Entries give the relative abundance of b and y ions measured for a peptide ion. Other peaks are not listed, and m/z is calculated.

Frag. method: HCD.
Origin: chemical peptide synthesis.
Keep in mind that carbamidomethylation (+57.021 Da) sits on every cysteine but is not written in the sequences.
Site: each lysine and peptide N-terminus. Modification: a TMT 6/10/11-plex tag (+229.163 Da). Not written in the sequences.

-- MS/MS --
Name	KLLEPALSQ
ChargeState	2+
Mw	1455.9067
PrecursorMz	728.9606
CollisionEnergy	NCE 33
# m/z,rel_int,ion
147.08,19.0,y1+
234.11,32.0,y2+
347.19,5.0,y3+
471.82,59.0,b4++
515.28,19.0,y5+
520.35,23.0,b5++
555.87,100.0,b6++
587.43,10.0,b1+
612.41,63.0,b7++
644.33,1.0,y6+
655.93,33.0,b8++
700.51,8.0,b2+
813.60,12.0,b3+
942.64,30.0,b4+
1039.69,2.0,b5+
1110.73,10.0,b6+
1223.81,6.0,b7+
1310.84,2.0,b8+

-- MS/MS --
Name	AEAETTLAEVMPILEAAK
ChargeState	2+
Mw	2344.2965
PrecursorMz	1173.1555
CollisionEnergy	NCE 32
# m/z,rel_int,ion
301.21,17.1,b1+
376.28,63.4,y1+
430.25,36.6,b2+
447.31,36.6,y2+
501.29,26.8,b3+
518.35,41.5,y3+
630.33,63.4,b4+
647.39,24.4,y4+
731.38,34.2,b5+
760.48,26.8,y5+
832.42,56.1,b6+
945.51,78.0,b7+
970.61,100.0,y7+
1016.55,51.2,b8+
1101.65,78.0,y8+
1145.59,75.6,b9+
1200.72,29.3,y9+
1244.66,63.4,b10+
1329.76,17.1,y10+
1375.70,41.5,b11+
1400.80,36.6,y11+

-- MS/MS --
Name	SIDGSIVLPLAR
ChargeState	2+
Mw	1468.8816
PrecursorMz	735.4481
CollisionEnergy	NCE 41
# m/z,rel_int,ion
175.12,92.0,y1+
246.16,13.0,y2+
317.20,69.0,b1+
359.24,4.0,y3+
430.29,19.0,b2+
456.29,46.0,y4+
545.31,75.0,b3+
569.38,16.0,y5+
602.33,15.0,b4+
668.45,13.0,y6+
689.37,89.0,b5+
781.53,7.0,y7+
802.45,92.0,b6+
868.56,6.0,y8+
901.52,72.0,b7+
925.58,100.0,y9+
1014.60,25.0,b8+
1040.61,22.0,y10+
1153.69,11.0,y11+
1224.74,1.0,b10+

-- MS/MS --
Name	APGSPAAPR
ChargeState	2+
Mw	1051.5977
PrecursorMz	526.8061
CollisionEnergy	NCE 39
# m/z,rel_int,ion
175.12,17.0,y1+
256.15,6.0,y5++
272.17,18.0,y2+
301.21,100.0,b1+
343.21,4.0,y3+
376.71,4.0,y8++
398.26,2.0,b2+
414.25,2.0,y4+
455.28,4.0,b3+
511.30,14.0,y5+
542.31,32.0,b4+
598.33,4.0,y6+
655.35,6.0,y7+
710.40,25.0,b6+
752.40,100.0,y8+
781.44,26.0,b7+

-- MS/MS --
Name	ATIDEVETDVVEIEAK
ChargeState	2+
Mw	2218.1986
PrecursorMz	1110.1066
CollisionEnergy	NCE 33
# m/z,rel_int,ion
301.21,32.0,b1+
376.28,100.0,y1+
402.26,34.0,b2+
447.31,56.0,y2+
515.34,25.0,b3+
576.36,39.0,y3+
630.37,79.0,b4+
689.44,32.0,y4+
759.41,48.0,b5+
858.48,38.0,b6+
917.55,27.0,y6+
987.52,34.0,b7+
1016.62,32.0,y7+
1088.57,17.0,b8+
1131.65,10.0,y8+
1203.59,34.0,b9+
1232.69,21.0,y9+
1302.66,18.0,b10+
1361.74,25.0,y10+
1460.80,11.0,y11+
1530.77,14.0,b12+
1772.90,5.0,b14+
1817.96,5.0,y14+

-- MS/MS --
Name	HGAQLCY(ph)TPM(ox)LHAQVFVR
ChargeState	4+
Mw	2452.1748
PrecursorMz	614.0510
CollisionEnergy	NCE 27
# m/z,rel_int,ion
175.12,7.0,y1+
212.63,3.0,b2++
248.15,8.0,b3++
274.19,2.0,y2+
312.18,100.0,b4++
367.23,5.0,b1+
368.72,22.0,b5++
405.22,2.0,y10+++
421.26,3.0,y3+
424.25,6.0,b2+
428.74,3.0,y7++
448.73,12.0,b6++
495.29,30.0,b3+
570.25,9.0,b7++
573.26,36.0,y13+++
607.33,33.0,y10++
610.95,31.0,y14+++
620.77,5.0,b8++
623.35,47.0,b4+
653.64,4.0,y15+++
657.85,21.0,y11++
719.42,9.0,y6+
736.43,18.0,b5+
779.37,46.0,y12++
856.48,6.0,y7+
859.38,51.0,y13++
915.93,30.0,y14++